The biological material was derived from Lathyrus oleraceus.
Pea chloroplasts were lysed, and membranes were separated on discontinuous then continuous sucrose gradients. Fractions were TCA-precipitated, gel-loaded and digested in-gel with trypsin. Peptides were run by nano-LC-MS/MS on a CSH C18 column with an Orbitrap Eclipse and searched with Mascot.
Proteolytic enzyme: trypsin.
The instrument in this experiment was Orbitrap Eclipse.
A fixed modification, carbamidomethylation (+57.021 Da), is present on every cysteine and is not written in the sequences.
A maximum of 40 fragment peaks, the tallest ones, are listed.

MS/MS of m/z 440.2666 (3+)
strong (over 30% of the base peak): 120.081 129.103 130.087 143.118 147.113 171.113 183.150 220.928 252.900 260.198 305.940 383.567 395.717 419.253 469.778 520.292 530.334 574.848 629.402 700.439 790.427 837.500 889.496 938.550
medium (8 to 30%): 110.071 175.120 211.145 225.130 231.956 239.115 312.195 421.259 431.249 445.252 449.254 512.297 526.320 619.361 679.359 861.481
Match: VAPLTHAVGNVLK
P(correct): 99%
Runners-up: none
Formula: C60H103N17O16
Error: +0.8 ppm
Bonds covered: 9 of 12
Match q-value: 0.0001
Measured neutral mass: 1317.778 Da
Residues whose order the peaks leave open: V1-A2, G9-V11
Peak identities:
ion	m/z
H immonium	110.071
y1-H2O	129.103
y1-NH3	130.087
a2	143.118
y1	147.113
b2	171.113
int. PL-CO	183.150
int. PL	211.145
int. TH	239.115
y2	260.198
int. PLT	312.195
y11³⁺	383.567
y8²⁺	419.253
int. PLTH	449.254
y9²⁺	469.778
int. PLTHA	520.292
y10²⁺	526.320
y5	530.334
y11²⁺	574.848
b6	619.361
y6	629.402
y7	700.439
y8	837.500
y9	938.550